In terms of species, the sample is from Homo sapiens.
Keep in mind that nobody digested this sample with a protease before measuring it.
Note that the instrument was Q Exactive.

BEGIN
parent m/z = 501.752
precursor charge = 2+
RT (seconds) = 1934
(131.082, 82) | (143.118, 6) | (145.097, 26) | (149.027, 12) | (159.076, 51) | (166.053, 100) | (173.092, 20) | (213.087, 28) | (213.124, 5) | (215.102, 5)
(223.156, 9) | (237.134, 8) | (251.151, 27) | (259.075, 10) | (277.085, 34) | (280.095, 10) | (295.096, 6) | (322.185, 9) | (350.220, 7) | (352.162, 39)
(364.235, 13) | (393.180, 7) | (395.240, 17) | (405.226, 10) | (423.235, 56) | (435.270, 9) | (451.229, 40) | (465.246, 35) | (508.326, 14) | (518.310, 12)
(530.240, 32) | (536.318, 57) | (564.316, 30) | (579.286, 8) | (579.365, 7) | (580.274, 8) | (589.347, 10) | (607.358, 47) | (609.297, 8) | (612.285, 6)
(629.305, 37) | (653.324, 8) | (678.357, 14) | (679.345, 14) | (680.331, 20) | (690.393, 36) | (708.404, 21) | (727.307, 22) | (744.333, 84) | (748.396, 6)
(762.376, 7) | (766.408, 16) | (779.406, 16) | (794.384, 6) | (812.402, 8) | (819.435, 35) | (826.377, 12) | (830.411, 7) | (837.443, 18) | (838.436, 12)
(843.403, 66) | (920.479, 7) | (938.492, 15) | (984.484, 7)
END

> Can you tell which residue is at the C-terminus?
Residue: methionine (M).

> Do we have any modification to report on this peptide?
Yes. To be listed: oxidation on M9.

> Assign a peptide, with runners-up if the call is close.
TALHLATEM(+15.99)
Conf.: very strong

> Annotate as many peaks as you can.
  166.053 y1
  295.096 y2
  830.411 y7
  451.229 y8(2+)
  173.092 b2
  423.235 b4
  536.318 b5
  607.358 b6
  708.404 b7
  837.443 b8
  277.085 y2-18
  653.324 y6-64
  766.408 y7-64
  812.402 y7-18
  405.226 b4-18
  518.310 b5-18
  589.347 b6-18
  690.393 b7-18
  819.435 b8-18
  145.097 a2
  395.240 a4
  508.326 a5
  579.365 a6
  322.185 int(ALH)
  364.235 int(LHL)
  435.270 int(ALHL)
Likely also present: SAVDVHINM(+15.99) (2+, m/z 501.24): b2 159.076, y2 280.095, y3 393.180, y4 530.240, b6 609.297, y5 629.305, y6 744.333, y7 843.403